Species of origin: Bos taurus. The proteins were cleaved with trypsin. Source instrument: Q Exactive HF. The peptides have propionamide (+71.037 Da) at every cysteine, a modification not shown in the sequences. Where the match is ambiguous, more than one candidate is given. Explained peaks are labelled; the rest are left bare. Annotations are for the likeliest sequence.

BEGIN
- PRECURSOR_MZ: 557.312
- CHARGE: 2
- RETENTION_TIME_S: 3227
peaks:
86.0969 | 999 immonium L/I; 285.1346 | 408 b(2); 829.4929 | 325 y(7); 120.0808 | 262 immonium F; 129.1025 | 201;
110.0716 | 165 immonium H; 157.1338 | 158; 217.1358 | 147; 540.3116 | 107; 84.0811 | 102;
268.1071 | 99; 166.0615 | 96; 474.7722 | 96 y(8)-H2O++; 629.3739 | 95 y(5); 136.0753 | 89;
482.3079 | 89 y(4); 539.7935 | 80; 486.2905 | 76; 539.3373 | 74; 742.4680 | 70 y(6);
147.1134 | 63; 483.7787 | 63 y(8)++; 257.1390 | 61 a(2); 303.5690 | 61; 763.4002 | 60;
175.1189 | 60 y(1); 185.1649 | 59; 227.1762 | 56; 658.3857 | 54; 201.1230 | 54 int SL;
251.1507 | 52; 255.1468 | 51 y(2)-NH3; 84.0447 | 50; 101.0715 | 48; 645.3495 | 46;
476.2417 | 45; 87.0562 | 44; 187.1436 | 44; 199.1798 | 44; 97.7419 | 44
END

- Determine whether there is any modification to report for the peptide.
  None to report.

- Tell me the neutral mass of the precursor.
  1112.609 Da [(m/z − 1.00728) × 2].

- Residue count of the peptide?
  9 residues in total.

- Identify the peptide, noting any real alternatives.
  FHSLFPIPR
Match confidence: almost certain, 99%